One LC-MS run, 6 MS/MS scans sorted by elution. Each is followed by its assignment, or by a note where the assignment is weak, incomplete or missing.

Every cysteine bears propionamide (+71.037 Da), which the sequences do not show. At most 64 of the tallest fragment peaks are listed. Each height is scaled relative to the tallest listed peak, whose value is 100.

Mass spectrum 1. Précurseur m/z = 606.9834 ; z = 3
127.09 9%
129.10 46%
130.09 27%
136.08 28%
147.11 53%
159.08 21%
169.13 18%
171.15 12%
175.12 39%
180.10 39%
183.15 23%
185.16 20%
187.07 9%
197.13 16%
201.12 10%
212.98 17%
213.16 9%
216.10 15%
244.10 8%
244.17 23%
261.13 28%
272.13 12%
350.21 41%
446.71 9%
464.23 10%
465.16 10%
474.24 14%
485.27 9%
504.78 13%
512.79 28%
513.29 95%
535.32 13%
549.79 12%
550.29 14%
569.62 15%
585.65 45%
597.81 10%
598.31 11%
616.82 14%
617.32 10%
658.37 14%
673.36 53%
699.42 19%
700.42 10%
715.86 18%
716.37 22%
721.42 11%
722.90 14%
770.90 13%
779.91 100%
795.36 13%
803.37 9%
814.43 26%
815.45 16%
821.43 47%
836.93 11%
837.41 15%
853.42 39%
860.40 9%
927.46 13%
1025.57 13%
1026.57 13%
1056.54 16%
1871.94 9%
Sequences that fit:
#1 IM[Oxidation]NVIGEPIDERGPIK and a sodium ion in place of a proton (+21.982 Da), position not fixed by the fragments (90%)
Measured neutral mass: 1817.928 Da
Fragment ions:
779.91 y14^2+
673.36 y12^2+
147.11 y1
821.43 y15-64^2+
129.10 y1-18
585.65 precursor-64^3+
350.21 y6^2+
853.42 y15^2+
261.13 b2
512.79 y9^2+
130.09 y1-17
814.43 y7
699.42 y6
197.13 b2-64
1056.54 b10-64
616.82 y11^2+
722.90 y13^2+
474.24 b4
770.90 y14-18^2+
795.36 b7
836.93 b15^2+

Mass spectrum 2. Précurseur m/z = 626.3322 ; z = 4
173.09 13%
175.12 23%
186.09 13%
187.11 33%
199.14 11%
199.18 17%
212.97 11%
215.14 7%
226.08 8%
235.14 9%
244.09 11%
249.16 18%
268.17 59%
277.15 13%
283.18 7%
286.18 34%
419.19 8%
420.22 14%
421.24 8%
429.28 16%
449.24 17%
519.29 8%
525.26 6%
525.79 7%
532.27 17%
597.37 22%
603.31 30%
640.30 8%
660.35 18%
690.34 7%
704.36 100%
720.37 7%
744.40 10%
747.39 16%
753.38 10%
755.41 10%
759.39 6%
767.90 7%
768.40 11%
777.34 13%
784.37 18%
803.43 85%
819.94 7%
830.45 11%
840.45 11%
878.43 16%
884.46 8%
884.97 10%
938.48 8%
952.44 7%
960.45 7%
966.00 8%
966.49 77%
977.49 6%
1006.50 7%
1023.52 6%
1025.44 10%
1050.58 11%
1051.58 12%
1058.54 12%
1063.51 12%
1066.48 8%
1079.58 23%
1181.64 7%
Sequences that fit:
#1 SVVVANYEESIKMPINEPAPGKK as its M+2 isotope (75%)
#2 SVVVAN[Deamidated]YEESIKMPINEPAPGKK as its M+1 isotope (25%)
Measured neutral mass: 2501.300 Da (M+2 peak)
Fragment ions under the best match:
268.17 b3-18
286.18 b3
187.11 b2
597.37 y6
660.35 b12^2+
429.28 y4
1058.54 y19^2+
1051.58 y10 13C
1050.58 y10
840.45 y8
755.41 y14^2+
966.00 y17^2+
884.46 y16^2+
283.18 internal PGK
1181.64 y11
525.79 y10^2+
819.94 y15^2+

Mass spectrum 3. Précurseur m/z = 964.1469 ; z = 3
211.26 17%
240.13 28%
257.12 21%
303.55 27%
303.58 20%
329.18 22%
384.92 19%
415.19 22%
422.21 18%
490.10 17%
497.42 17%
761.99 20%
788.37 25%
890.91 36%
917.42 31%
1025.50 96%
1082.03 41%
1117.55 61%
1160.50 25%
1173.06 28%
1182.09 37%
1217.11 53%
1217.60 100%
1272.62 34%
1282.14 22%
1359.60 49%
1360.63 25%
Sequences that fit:
#1 LSGAQAQALGLVNHAVAQNEEGNAAYHR as its M+1 isotope (55%)
#2 LSGAQAQ[Deamidated]ALGLVNHAVAQNEEGNAAYHR (25%)
#3 LSGAQ[Deamidated]AQALGLVNHAVAQNEEGNAAYHR (5%)
Measured neutral mass: 2889.419 Da (M+1 peak)
Fragment ions under the best match:
1217.60 y23^2+ 13C
1025.50 y19^2+
1117.55 y21^2+
1217.11 y23^2+
1359.60 y12
1082.03 y20^2+
890.91 y16^2+
1272.62 y24-17^2+
917.42 y8
1173.06 y22-17^2+
240.13 b3-18
1160.50 y10
788.37 y7
329.18 b4
257.12 internal GAQ

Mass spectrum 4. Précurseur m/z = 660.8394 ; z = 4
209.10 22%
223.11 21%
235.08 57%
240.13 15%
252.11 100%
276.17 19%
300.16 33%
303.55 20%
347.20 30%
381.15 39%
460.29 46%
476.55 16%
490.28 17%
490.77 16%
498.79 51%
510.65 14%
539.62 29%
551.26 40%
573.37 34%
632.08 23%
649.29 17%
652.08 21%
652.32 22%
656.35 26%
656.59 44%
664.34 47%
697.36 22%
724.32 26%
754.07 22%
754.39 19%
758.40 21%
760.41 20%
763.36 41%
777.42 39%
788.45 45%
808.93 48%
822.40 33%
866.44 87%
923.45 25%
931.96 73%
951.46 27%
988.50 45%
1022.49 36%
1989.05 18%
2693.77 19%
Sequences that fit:
#1 NHEGLLLMDTTFRDAHQSLLATR as its M+1 isotope (99%)
Modified residues: none
Elemental formula: C113H183N35O36S
Share of listed intensity explained: 71%
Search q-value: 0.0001
Measured neutral mass: 2639.328 Da (M+1 peak)
Fragment ions:
252.11 b2
866.44 y15^2+
931.96 y16^2+
235.08 b2-17
498.79 y9^2+
808.93 y14^2+
664.34 b6
460.29 y4
988.50 y17^2+
788.45 y7
551.26 b5
777.42 b7
381.15 b3
573.37 y5
300.16 internal EGL
822.40 b14^2+
347.20 y3
539.62 y14^3+
656.35 precursor-17^4+
923.45 y16-17^2+
632.08 y22^4+
209.10 internal AH
758.40 y13^2+
760.41 b7-17
276.17 y2
490.28 y9-17^2+

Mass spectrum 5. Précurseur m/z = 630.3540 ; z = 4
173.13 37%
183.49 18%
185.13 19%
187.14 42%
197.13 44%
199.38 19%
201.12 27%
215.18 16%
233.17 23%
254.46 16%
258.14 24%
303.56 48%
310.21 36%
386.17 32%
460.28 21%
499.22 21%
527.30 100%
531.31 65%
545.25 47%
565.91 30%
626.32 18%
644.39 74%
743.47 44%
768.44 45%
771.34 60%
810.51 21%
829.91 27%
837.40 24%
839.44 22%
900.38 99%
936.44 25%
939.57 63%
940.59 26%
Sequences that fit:
#1 AW[Oxidation]RDPEEPVLLKEPVVLALAEK (35%)
Measured neutral mass: 2517.387 Da
Fragment ions:
900.38 b7
644.39 y6
531.31 y5
939.57 y9
771.34 b6
545.25 b4
197.13 internal PV
743.47 y7
310.21 internal PVL
386.17 b6^2+
258.14 y2-18
499.22 b8^2+
460.28 y4
185.13 internal LA

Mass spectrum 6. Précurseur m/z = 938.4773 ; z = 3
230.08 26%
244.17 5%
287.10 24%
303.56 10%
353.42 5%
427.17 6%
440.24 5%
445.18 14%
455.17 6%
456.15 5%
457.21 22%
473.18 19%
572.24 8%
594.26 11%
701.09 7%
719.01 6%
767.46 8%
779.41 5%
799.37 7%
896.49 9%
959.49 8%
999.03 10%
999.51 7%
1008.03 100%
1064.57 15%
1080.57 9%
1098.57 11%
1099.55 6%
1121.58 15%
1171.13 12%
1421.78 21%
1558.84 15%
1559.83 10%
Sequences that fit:
#1 NDGWVNLPPFDHPLIW[Oxidation]EGHVSLVR (75%)
Measured neutral mass: 2812.410 Da
Fragment ions:
1008.03 y17^2+
230.08 b2
287.10 b3
457.21 internal PPFD
1421.78 y12
473.18 b4
1121.58 y19^2+
1064.57 y18^2+
1558.84 y13
445.18 a4
1171.13 y20^2+
594.26 internal PPFDH
1098.57 y9
999.03 y17-18^2+
896.49 y8
1080.57 y9-18
767.46 y7
959.49 y16^2+
572.24 b5
999.51 y17-17^2+
799.37 b7
455.17 b4-18
456.15 b4-17
440.24 y8-17^2+

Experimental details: Sample from Bos taurus. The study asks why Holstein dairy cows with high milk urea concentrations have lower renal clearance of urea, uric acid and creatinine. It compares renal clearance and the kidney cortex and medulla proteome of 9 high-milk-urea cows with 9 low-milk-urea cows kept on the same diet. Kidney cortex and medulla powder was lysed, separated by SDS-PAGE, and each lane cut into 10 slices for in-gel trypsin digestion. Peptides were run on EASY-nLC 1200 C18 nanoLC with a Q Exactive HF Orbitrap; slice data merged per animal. Experimental condition: strain: German Holstein; material: kidney cortex and medulla; medium: total mixed ration, 15% crude protein. The protease here was trypsin. Mass spectrometer used: Q Exactive HF.